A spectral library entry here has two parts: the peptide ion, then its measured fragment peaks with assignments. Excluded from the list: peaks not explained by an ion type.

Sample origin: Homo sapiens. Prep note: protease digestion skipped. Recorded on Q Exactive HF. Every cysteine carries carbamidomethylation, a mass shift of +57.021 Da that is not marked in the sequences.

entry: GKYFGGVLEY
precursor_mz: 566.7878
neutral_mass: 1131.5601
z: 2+
masses: [84.045, 84.082, 86.097, 102.056, 120.081, 136.076, 182.082, 186.124, 205.098, 215.140, 243.135, 293.114, 496.257, 709.366, 822.453, 951.494]
heights: [195, 226, 756, 300, 350, 886, 999, 161, 197, 108, 257, 619, 143, 597, 307, 102]
ann: ["immonium E-H2O", "immonium K-NH3", "immonium L/I", "immonium E", "immonium F", "immonium Y", "y1", "b2", "FG internal", "LE-CO internal", "LE internal", "y2-H2O", "b4", "b7", "b8", "b9"]
How sure: 0.99

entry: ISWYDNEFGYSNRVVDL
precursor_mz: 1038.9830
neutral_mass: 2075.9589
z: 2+
masses: [159.092, 201.124, 229.119, 274.119, 369.194, 465.179, 552.210, 601.365, 647.287, 665.297, 715.410, 762.305, 802.444, 965.508, 1022.528, 1169.595, 1281.603, 1298.642, 1412.682, 1413.685, 1527.710, 1690.771]
heights: [999, 154, 99, 178, 421, 110, 103, 91, 143, 236, 148, 127, 632, 261, 997, 924, 111, 187, 229, 296, 289, 114]
ann: ["immonium W", "b2", "y2-H2O", "SW internal", "b3-H2O", "WYD internal", "SWYD internal", "y5", "b5-H2O", "b5", "y6", "b6-NH3", "y7", "y8", "y9", "y10", "y11-NH3", "y11", "y12", "y12 13C", "y13", "y14"]
How sure: 0.99

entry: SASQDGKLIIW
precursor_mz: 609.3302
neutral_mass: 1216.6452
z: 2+
masses: [86.097, 131.082, 159.077, 159.092, 205.098, 318.181, 787.394, 844.484, 883.448, 900.477, 1013.563]
heights: [999, 177, 169, 159, 651, 237, 381, 153, 53, 538, 201]
ann: ["immonium L/I", "a2", "b2", "immonium W", "y1", "y2", "b8", "y7", "b9-NH3", "b9", "b10"]
How sure: 0.99

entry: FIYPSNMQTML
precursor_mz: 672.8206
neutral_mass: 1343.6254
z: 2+
masses: [101.072, 104.053, 120.081, 132.102, 136.076, 205.101, 233.096, 233.165, 261.160, 263.143, 299.136, 424.225, 430.173, 558.234, 659.284, 722.354, 853.391, 903.404, 921.416, 1064.490, 1082.493]
heights: [108, 811, 614, 219, 543, 216, 190, 999, 812, 303, 137, 113, 177, 283, 188, 185, 181, 146, 109, 142, 162]
ann: ["immonium Q", "immonium M", "immonium F", "y1", "immonium Y", "TM-CO internal", "TM internal", "a2", "b2", "y2", "PSN internal", "b3", "PSNM internal", "PSNMQ internal", "PSNMQT internal", "b6", "b7", "y8-H2O", "y8", "b9-H2O", "b9"]
How sure: 0.99

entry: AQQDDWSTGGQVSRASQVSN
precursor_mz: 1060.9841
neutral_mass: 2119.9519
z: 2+
masses: [183.077, 200.103, 216.098, 220.093, 315.166, 328.162, 359.120, 443.190, 447.220, 558.216, 726.284, 744.295, 761.390, 848.424, 947.486, 951.433, 1132.565, 1172.557, 1189.590, 1290.638, 1360.646, 1377.672, 1516.663, 1563.744, 1587.704, 1656.724, 1674.745, 1784.785, 1793.807, 1802.788, 1883.848, 1901.869]
heights: [212, 407, 113, 158, 96, 176, 296, 96, 116, 313, 103, 395, 201, 680, 434, 124, 255, 104, 905, 811, 129, 999, 125, 336, 305, 141, 121, 337, 170, 608, 325, 354]
ann: ["b2-NH3", "b2", "SQ internal", "y2", "QVS internal", "b3", "QDD internal", "b4", "y4", "b5", "b6-H2O", "b6", "y7", "y8", "y9", "b18++", "y11", "y12-NH3", "y12", "y13", "y14-NH3", "y14", "b14", "y15", "b15", "b16-H2O", "b16", "b17-H2O", "y17", "b17", "b18-H2O", "b18"]
How sure: 0.99